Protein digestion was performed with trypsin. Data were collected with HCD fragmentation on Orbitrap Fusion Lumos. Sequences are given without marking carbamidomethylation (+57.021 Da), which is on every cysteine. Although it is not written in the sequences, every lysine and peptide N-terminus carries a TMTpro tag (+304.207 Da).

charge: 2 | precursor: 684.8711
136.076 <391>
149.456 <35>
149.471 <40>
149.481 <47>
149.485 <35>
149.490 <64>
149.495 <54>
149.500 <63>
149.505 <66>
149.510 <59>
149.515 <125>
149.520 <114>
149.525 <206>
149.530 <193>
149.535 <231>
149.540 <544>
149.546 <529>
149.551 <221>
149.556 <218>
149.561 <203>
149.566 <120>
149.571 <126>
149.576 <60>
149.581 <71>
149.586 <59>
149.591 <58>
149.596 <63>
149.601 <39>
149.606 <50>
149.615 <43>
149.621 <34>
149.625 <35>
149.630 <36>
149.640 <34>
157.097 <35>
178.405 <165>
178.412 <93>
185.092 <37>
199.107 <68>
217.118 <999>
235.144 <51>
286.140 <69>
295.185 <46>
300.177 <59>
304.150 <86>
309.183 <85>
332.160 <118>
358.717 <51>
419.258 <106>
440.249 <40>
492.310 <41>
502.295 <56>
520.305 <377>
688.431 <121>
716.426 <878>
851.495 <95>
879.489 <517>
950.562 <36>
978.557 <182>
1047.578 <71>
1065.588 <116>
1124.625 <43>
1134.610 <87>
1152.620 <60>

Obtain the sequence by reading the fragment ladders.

Given a precursor m/z of 684.8711 and a charge of 2+, the neutral mass equals 1367.728 Da.

Starting from a proton (1.007), the b series reads from the N-terminus:
b1 419.258: +418.251 = N with the terminal +304.21
b2 520.305: +101.047 = T
b4 716.426: +196.121 = a gap that may be P + V (this step gives no order)
b5 879.489: +163.063 = Y
b6 978.557: +99.068 = V
b7 1065.588: +87.031 = S
b8 1152.620: +87.032 = S
Difference between MH+ less water and the last b ion: 198.10 = a gap that may be P + T (this step gives no order)

The steps fix NT{196.121}YVSS{198.10}, where a mass stands for residues that they leave open.

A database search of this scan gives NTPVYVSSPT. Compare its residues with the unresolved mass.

Gap 196.121 -> PV (196.121)
Gap 198.10 -> PT (198.100)
The peptide's calculated mass is 1367.726 Da.

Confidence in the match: 0.99
Peak assignments: 217.118 is y2, 304.150 is y3, 419.258 is b1, 520.305 is b2, 716.426 is b4, 879.489 is b5, 978.557 is b6, 1065.588 is b7, 1152.620 is b8, 199.107 is y2-H2O, 286.140 is y3-H2O, 502.295 is b2-H2O, 1047.578 is b7-H2O, 1134.610 is b8-H2O, 492.310 is a2, 688.431 is a4, 851.495 is a5, 950.562 is a6, 1124.625 is a8, 157.097 is int(SP-CO), 185.092 is int(SP), 136.076 is imm Y